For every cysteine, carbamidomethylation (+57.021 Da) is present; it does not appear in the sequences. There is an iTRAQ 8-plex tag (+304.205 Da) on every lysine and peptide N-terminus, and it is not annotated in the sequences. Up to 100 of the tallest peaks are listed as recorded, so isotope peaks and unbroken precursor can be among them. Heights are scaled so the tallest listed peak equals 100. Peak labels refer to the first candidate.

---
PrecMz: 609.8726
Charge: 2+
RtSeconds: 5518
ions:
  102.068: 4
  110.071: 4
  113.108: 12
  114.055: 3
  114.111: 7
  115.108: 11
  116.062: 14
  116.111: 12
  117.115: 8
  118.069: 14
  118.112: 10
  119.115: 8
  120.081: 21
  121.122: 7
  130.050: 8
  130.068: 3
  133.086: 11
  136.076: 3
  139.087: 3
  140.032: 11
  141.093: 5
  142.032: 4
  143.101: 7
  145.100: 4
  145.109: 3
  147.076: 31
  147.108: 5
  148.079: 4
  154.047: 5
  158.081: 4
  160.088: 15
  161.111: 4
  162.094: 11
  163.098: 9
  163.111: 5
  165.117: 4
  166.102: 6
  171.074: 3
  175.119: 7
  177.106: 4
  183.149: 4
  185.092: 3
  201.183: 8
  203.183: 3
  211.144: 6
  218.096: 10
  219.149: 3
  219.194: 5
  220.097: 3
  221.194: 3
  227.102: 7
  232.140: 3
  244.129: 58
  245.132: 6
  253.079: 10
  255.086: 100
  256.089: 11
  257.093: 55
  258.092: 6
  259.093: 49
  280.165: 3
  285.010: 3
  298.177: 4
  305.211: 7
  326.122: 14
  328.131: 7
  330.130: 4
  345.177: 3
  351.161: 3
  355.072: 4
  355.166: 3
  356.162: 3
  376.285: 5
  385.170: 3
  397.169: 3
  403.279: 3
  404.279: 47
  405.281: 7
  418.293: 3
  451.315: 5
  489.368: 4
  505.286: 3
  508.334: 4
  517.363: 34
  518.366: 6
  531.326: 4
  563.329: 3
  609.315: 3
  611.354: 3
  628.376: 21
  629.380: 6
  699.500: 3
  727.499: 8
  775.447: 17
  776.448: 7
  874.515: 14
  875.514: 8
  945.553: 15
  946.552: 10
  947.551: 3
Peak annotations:
* 244.13 = y2
* 404.28 = b1
* 517.36 = b2
* 147.08 = y1
* 116.11 = reporter
* 113.11 = reporter
* 115.11 = reporter
* 118.11 = reporter
* 117.12 = reporter
* 119.12 = reporter
* 130.05 = y1-NH3
* 727.50 = b4
* 114.11 = reporter
* 305.21 = intact tag
* 227.10 = y2-NH3
* 121.12 = reporter
* 405.28 = b1 13C
* 518.37 = b2 13C
* 245.13 = y2 13C
* 376.29 = a1
* 148.08 = y1 13C
* 489.37 = a2
* 345.18 = y3
Rank 1: VIPLFTPQ (99%)
Elemental formula: C52[13C]7H95N12[15N]O14
Theoretical neutral mass: 1217.7327 Da
Mass error: -1.7 ppm
Explained intensity: 32%
Cleavages seen: 6 of 7
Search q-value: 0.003
Precursor neutral mass: 1217.731 Da
Termini: one end was not made by the enzyme
Stretches of unproven order: P3-L4

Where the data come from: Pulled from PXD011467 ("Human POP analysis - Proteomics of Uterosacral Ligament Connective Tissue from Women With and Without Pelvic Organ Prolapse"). The sample analysed here came from Homo sapiens. Digestion of the proteins employed trypsin. Instrument | Q Exactive.